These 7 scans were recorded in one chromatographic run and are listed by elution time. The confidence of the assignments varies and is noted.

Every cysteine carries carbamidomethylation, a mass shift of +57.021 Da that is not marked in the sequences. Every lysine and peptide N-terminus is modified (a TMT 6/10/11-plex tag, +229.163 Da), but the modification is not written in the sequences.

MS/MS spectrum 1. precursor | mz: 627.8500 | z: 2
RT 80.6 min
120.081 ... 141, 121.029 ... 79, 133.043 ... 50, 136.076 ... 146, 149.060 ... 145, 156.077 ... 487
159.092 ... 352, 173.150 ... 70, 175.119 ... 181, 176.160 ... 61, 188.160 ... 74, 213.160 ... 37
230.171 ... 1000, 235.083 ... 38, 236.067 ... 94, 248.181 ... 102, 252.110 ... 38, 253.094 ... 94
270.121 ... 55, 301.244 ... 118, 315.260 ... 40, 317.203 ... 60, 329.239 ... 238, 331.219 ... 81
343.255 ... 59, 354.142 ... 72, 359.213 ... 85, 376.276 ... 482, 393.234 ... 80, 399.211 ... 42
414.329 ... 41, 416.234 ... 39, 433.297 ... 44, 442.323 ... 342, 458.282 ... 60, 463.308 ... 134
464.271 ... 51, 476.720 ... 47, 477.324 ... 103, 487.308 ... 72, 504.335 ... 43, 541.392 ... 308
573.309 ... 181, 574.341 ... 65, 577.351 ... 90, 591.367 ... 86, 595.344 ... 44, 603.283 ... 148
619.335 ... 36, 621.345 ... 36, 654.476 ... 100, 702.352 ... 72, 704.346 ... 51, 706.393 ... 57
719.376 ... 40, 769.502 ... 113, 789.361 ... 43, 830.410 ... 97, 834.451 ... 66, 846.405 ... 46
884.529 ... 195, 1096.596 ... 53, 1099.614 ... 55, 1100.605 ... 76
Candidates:
1. VLVLDDTNH: 99%
Share of listed intensity explained: 43%
Bonds covered: 8 of 8
Peak labels: 156.077 -> y1 | 230.171 -> whole tag | 252.110 -> y2-18 | 253.094 -> y2-17 | 270.121 -> y2 | 301.244 -> a1 | 329.239 -> b1 | 354.142 -> y3-17 | 414.329 -> a2 | 442.323 -> b2 | 541.392 -> b3 | 619.335 -> prec-17^2+ | 654.476 -> b4 | 769.502 -> b5 | 884.529 -> b6 | 1099.614 -> b8

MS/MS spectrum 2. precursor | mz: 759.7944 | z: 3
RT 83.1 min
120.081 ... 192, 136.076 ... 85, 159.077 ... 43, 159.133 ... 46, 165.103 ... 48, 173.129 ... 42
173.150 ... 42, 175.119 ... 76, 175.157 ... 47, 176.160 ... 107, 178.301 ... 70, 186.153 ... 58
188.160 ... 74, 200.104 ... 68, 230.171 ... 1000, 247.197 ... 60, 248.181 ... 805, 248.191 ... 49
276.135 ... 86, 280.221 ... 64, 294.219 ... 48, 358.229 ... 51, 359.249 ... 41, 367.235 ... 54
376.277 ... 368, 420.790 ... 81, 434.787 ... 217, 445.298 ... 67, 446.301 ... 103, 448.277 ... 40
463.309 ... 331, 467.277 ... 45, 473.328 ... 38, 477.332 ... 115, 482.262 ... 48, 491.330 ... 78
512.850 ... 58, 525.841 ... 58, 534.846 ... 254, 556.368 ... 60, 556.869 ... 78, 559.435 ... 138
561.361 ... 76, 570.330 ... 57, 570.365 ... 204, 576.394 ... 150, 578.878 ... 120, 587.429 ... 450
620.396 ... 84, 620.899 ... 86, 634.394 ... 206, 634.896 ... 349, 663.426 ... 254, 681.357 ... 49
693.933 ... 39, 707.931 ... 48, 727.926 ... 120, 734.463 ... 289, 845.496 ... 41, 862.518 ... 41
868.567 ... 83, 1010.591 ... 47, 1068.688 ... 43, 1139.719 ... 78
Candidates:
1. KPPSISAQFQASLSK isolated at M+1: 99%
Share of listed intensity explained: 64%
Bonds covered: 12 of 14
Peak labels: 120.081 -> imm(F) | 159.077 -> SA internal | 200.104 -> AQ internal | 230.171 -> whole tag | 276.135 -> QF internal | 294.219 -> b1^2+ | 359.249 -> y1-17 | 376.277 -> y1 | 434.787 -> b4^2+ | 445.298 -> y2-18 | 463.309 -> y2 | 482.262 -> PPSIS internal | 491.330 -> b5^2+ | 525.841 -> b6-18^2+ | 534.846 -> b6^2+ | 559.435 -> a1 | 561.361 -> b7-18^2+ | 570.365 -> b7^2+ | 576.394 -> y3 | 587.429 -> b1 | 634.394 -> b8^2+ | 634.896 -> b8^2+ M+1 | 663.426 -> y4 | 707.931 -> b9^2+ | 734.463 -> y5 | 845.496 -> y6-17 | 862.518 -> y6 | 868.567 -> b4 | 1068.688 -> b6 | 1139.719 -> b7

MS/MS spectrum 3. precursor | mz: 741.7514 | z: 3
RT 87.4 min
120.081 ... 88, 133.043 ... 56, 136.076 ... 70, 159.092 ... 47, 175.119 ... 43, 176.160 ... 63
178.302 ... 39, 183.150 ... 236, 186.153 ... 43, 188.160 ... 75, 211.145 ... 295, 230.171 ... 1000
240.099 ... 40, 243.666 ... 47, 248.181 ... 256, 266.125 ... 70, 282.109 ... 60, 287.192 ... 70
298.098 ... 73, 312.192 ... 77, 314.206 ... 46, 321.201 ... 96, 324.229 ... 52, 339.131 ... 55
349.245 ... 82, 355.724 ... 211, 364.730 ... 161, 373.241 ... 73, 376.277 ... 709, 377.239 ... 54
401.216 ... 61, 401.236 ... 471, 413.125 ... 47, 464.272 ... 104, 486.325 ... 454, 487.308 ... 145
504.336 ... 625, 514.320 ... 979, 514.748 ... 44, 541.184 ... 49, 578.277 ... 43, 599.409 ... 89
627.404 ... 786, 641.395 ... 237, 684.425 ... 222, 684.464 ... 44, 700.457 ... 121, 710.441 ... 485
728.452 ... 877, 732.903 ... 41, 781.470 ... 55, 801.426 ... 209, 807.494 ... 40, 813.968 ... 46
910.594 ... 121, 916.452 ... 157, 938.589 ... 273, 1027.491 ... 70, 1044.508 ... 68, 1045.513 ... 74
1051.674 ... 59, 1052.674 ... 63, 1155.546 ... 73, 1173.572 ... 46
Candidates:
1. GNILTPLLQQDCHQK: 99%
Share of listed intensity explained: 82%
Bonds covered: 13 of 14
Peak labels: 133.043 -> imm(C(cam)) | 183.150 -> PL-28 internal | 211.145 -> PL internal | 230.171 -> whole tag | 266.125 -> HQ internal | 287.192 -> b1 | 298.098 -> CH internal | 312.192 -> LTP internal | 321.201 -> y3^2+ | 324.229 -> PLL internal | 373.241 -> a2 | 376.277 -> y1 | 401.216 -> y4^2+ | 401.236 -> b2 | 413.125 -> DCH internal | 486.325 -> a3 | 487.308 -> y2-17 | 504.336 -> y2 | 514.320 -> b3 | 541.184 -> QDCH internal | 578.277 -> y7-17^2+ | 599.409 -> a4 | 627.404 -> b4 | 641.395 -> y3 | 700.457 -> a5 | 710.441 -> b5-18 | 728.452 -> b5 | 801.426 -> y4 | 807.494 -> b6-18 | 910.594 -> a7 | 916.452 -> y5 | 938.589 -> b7 | 1027.491 -> y6-17 | 1044.508 -> y6 | 1045.513 -> y6 M+1 | 1051.674 -> b8 | 1052.674 -> b8 M+1 | 1155.546 -> y7-17

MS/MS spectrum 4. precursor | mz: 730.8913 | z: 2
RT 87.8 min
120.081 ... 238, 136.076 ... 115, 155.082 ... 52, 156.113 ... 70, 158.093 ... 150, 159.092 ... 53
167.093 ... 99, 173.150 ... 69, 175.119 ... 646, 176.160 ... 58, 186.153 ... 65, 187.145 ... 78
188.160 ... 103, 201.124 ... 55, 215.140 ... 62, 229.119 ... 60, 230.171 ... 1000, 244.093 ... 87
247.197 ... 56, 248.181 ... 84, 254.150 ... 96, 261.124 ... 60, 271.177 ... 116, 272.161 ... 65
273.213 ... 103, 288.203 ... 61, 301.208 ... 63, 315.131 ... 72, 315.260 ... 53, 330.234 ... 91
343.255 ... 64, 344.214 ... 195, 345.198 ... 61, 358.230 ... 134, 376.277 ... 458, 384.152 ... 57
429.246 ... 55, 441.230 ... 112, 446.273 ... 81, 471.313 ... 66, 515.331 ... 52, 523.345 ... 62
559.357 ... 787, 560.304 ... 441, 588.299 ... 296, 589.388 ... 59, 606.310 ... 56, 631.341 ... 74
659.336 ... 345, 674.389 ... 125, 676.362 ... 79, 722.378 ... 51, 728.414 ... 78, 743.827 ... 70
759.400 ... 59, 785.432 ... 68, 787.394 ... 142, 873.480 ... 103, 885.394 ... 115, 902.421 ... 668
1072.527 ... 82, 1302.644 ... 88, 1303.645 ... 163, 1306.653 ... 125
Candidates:
1. D[-18.0106]NFAQDLGTLR: 55%
Peak labels: 120.081 -> imm(F) | 158.093 -> y1-17 | 175.119 -> y1 | 187.145 -> TL-28 internal | 201.124 -> DL-28 internal | 215.140 -> TL internal | 229.119 -> DL internal | 230.171 -> whole tag | 244.093 -> QD internal | 254.150 -> LGT-18 internal | 271.177 -> y2-17 | 272.161 -> LGT internal | 288.203 -> y2 | 315.131 -> AQD internal | 429.246 -> y4-17 | 441.230 -> b2 | 446.273 -> y4 | 559.357 -> y5 | 560.304 -> a3 | 588.299 -> b3 | 631.341 -> a4 | 659.336 -> b4 | 674.389 -> y6 | 722.378 -> prec-17^2+ | 759.400 -> a5 | 787.394 -> b5 | 873.480 -> y8 | 885.394 -> b6-17 | 902.421 -> b6 | 1072.527 -> b8

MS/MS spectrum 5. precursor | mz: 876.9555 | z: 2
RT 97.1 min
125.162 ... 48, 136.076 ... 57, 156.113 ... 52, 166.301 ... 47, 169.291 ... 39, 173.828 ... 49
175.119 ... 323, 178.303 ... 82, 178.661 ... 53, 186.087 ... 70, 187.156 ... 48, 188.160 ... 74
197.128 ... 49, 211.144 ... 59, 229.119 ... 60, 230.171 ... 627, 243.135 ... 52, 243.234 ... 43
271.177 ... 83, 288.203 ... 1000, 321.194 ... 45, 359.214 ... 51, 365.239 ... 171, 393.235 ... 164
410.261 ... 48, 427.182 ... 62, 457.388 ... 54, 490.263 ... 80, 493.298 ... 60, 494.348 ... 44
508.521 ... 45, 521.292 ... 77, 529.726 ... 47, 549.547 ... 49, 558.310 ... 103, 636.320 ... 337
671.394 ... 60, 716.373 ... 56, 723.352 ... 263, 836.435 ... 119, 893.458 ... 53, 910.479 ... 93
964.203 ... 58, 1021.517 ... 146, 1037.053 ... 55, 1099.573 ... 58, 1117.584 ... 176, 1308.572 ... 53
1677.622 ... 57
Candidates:
1. YQDSIGQLESDLR: 99%
Share of listed intensity explained: 71%
Bonds covered: 10 of 12
Peak labels: 136.076 -> imm(Y) | 175.119 -> y1 | 186.087 -> GQ internal | 229.119 -> DL internal | 230.171 -> whole tag | 243.135 -> LE internal | 271.177 -> y2-17 | 288.203 -> y2 | 365.239 -> a1 | 393.235 -> b1 | 490.263 -> y4 | 493.298 -> a2 | 521.292 -> b2 | 636.320 -> b3 | 723.352 -> b4 | 836.435 -> b5 | 893.458 -> b6 | 1021.517 -> b7 | 1099.573 -> y10-18 | 1117.584 -> y10

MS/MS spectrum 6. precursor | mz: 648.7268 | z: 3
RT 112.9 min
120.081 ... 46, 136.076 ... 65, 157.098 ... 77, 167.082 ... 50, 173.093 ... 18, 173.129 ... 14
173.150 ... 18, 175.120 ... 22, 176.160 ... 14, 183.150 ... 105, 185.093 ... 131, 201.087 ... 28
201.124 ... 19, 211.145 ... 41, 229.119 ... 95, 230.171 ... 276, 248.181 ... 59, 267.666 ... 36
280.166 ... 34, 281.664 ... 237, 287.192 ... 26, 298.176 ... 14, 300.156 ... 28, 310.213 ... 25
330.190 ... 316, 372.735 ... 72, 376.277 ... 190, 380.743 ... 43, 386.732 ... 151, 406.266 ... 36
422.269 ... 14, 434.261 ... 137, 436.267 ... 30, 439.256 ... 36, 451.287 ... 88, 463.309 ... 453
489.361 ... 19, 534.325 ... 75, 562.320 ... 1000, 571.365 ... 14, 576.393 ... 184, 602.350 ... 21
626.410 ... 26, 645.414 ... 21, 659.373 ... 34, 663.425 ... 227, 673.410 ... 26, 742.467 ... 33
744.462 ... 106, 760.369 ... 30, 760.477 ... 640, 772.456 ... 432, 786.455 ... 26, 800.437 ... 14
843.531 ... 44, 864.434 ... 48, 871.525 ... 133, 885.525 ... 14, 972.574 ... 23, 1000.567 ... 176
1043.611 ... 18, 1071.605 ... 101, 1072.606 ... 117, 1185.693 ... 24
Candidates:
1. GFQPLVEALPSISK: 99%
Share of listed intensity explained: 79%
Bonds covered: 13 of 13
Peak labels: 120.081 -> imm(F) | 157.098 -> PS-28 internal | 167.082 -> PS-18 internal | 173.093 -> EA-28 internal | 173.129 -> SI-28 internal | 183.150 -> PL-28 internal | 185.093 -> PS internal | 201.087 -> EA internal | 201.124 -> SI internal | 211.145 -> PL internal | 229.119 -> VE internal | 230.171 -> whole tag | 280.166 -> LPS-18 internal | 287.192 -> b1 | 298.176 -> LPS internal | 300.156 -> VEA internal | 310.213 -> PLV internal | 376.277 -> y1 | 380.743 -> y5^2+ | 406.266 -> a2 | 434.261 -> b2 | 439.256 -> PLVE internal | 463.309 -> y2 | 534.325 -> a3 | 562.320 -> b3 | 576.393 -> y3 | 645.414 -> y4-18 | 659.373 -> b4 | 663.425 -> y4 | 742.467 -> y5-18 | 744.462 -> a5 | 760.477 -> y5 | 772.456 -> b5 | 843.531 -> a6 | 871.525 -> b6 | 972.574 -> a7 | 1000.567 -> b7 | 1043.611 -> a8 | 1071.605 -> b8 | 1072.606 -> b8 M+1

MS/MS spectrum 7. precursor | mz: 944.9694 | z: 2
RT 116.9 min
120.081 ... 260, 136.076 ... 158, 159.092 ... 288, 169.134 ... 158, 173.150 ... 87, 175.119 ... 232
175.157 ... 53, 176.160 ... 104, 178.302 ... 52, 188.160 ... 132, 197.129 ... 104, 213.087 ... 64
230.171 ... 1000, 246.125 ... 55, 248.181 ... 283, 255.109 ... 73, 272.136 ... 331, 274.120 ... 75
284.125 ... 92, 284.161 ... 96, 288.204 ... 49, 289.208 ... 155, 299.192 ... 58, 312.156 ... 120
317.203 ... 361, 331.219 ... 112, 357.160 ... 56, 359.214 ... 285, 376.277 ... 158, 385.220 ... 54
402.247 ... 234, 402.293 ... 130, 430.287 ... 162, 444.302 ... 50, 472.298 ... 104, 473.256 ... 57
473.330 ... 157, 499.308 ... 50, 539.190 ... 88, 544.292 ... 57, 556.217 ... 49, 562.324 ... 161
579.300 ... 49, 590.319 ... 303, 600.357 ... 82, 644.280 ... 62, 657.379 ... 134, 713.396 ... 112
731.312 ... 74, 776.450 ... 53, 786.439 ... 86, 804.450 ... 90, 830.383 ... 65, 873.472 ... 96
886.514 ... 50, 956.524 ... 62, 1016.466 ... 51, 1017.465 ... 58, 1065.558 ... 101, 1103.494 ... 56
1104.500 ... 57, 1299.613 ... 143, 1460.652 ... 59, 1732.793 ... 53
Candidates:
1. SLCPVSWVSAWDD[-18.0106]R: 90%
Share of listed intensity explained: 50%
Bonds covered: 10 of 13
Peak labels: 159.092 -> imm(W) | 175.119 -> y1 | 230.171 -> whole tag | 255.109 -> y2-17 | 272.136 -> y2 | 284.161 -> PVS internal | 289.208 -> a1 | 317.203 -> b1 | 357.160 -> CPV internal | 402.293 -> a2 | 430.287 -> b2 | 556.217 -> y4-17 | 562.324 -> a3 | 590.319 -> b3 | 644.280 -> y5 | 731.312 -> y6 | 786.439 -> b5 | 830.383 -> y7 | 873.472 -> b6 | 1016.466 -> y8 | 1017.465 -> y8 M+1 | 1103.494 -> y9 | 1104.500 -> y9 M+1 | 1299.613 -> y11

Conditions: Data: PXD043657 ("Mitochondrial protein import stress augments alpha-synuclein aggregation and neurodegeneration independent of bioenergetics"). The sample derives from Mus musculus. The sample: material: spinal cord, Triton X-100 insoluble fraction; extract: 0.5% Triton X-100 insoluble fraction. The protease here was trypsin. Mass spectrometer: Orbitrap Fusion Lumos.